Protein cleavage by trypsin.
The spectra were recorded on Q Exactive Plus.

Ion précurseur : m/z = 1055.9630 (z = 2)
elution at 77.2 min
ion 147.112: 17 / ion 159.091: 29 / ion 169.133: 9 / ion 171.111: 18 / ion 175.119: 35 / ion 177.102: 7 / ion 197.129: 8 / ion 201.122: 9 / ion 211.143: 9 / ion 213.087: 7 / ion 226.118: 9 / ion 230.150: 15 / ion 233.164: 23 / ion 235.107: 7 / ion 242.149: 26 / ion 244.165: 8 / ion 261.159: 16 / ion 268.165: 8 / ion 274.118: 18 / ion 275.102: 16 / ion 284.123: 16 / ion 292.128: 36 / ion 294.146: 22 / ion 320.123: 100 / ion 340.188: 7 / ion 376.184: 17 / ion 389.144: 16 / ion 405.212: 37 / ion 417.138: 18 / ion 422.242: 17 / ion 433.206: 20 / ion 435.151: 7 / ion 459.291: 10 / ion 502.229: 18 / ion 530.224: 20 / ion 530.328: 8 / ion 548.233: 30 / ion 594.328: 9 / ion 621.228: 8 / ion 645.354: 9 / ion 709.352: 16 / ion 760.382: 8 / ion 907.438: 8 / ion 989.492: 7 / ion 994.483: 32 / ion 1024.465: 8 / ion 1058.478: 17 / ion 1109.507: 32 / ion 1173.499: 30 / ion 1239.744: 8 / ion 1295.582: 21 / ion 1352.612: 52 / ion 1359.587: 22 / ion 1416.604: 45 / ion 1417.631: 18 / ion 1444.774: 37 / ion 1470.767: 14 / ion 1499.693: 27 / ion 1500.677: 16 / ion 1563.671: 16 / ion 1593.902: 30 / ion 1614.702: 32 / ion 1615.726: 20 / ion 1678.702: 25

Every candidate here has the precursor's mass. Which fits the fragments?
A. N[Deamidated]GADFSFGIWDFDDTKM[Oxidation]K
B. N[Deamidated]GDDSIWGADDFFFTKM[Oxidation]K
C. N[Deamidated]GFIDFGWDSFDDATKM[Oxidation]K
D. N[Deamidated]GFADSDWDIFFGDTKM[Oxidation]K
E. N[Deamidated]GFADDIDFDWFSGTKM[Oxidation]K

C; N[Deamidated]GFIDFGWDSFDDATKM[Oxidation]K.

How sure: fairly high, 85%
Fragment annotation: 320.123 (b3); 1352.612 (y12-64); 1416.604 (y12); 405.212 (y3-17); 292.128 (a3); 994.483 (y9-64); 1614.702 (y14-64); 1109.507 (y10-64); 548.233 (b5); 1173.499 (y10); 159.091 (imm. W); 1678.702 (y14); 233.164 (int. FI-28); 1359.587 (y11); 294.146 (y2); 1295.582 (y11-64); 530.224 (b5-18); 433.206 (b4); 376.184 (int. FID); 1058.478 (y9); 147.112 (y1); 422.242 (y3); 261.159 (int. FI); 389.144 (int. WDS); 709.352 (y6); 1563.671 (y13); 230.150 (y2-64); 459.291 (y4-64); 594.328 (y5); 645.354 (y6-64); 760.382 (y7-64); 530.328 (y5-64); 235.107 (int. SF)